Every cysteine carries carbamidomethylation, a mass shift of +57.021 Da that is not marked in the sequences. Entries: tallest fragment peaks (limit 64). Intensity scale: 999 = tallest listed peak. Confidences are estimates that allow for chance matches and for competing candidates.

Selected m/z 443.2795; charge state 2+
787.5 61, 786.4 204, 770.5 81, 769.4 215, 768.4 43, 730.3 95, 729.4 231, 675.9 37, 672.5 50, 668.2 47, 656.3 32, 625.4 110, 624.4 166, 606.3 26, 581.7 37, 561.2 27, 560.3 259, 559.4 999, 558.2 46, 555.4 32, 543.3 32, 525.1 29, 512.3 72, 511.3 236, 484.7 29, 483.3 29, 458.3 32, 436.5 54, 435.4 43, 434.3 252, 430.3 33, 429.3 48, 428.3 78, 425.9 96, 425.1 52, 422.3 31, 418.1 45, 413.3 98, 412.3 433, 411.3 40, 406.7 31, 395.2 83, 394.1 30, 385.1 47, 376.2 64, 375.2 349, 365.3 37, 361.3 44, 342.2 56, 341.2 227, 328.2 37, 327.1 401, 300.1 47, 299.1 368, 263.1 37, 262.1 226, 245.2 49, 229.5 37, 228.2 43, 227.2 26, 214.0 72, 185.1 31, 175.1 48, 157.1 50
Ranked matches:
- VGGLLALSR (98%)
Formula: C39H72N12O11; Theoretical neutral mass: 884.5444 Da; Precursor mass error: +0.1 ppm; Intensity explained: 73%; Bonds covered: 7 of 8; Stretches of unproven order: L5-A6
Peak identities: 175.1 (y1); 214.0 (b3); 245.2 (y2-17); 262.1 (y2); 299.1 (a4); 327.1 (b4); 375.2 (y3); 376.2 (y3 13C); 412.3 (a5); 422.3 (b5-18); 428.3 (y4-18); 434.3 (p-18^2+); 483.3 (a6); 511.3 (b6); 512.3 (b6 13C); 559.4 (y5); 560.3 (y5 13C); 606.3 (b7-18); 624.4 (b7); 672.5 (y6); 729.4 (y7); 730.3 (y7 13C); 768.4 (y8-18); 769.4 (y8-17); 770.5 (y8-17 13C); 786.4 (y8); 787.5 (y8 13C)

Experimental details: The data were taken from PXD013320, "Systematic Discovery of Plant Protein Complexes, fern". The sample comes from Ceratopteris richardii. Sample conditions: run type: fraction series; material: frond extract; extract: native extract, size exclusion chromatography. Proteolysis was carried out with trypsin. Instrument of acquisition: Orbitrap Fusion. Fragment masses are of low resolution, good to about 0.5 m/z.